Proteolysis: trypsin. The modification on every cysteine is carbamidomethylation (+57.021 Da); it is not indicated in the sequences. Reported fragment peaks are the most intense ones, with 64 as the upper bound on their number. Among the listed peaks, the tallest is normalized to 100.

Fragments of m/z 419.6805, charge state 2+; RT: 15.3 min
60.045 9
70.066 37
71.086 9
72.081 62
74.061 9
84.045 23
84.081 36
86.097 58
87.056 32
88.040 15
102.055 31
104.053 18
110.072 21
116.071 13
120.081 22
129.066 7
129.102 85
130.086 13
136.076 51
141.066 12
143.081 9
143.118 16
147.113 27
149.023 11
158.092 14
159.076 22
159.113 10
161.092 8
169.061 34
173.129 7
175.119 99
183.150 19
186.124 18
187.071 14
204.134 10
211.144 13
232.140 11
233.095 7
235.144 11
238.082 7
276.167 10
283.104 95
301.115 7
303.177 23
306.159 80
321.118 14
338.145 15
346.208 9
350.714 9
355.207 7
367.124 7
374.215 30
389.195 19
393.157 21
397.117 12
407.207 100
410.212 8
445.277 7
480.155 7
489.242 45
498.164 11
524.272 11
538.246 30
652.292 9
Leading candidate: EGNMTMR
Reliability: 98%
Formula: C31H55N11O12S2
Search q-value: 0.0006
Measured neutral mass: 837.346 Da
Residues the ladder does not order: E1-G2
Ions assigned: 175.119 = y1 | 306.159 = y2 | 407.207 = y3 | 538.246 = y4 | 652.292 = y5 | 187.071 = b2 | 301.115 = b3 | 158.092 = y1-NH3 | 389.195 = y3-H2O | 169.061 = b2-H2O | 283.104 = b3-H2O | 102.055 = a1 | 159.076 = a2 | 74.061 = immonium T | 84.045 = immonium E-H2O | 87.056 = immonium N | 104.053 = immonium M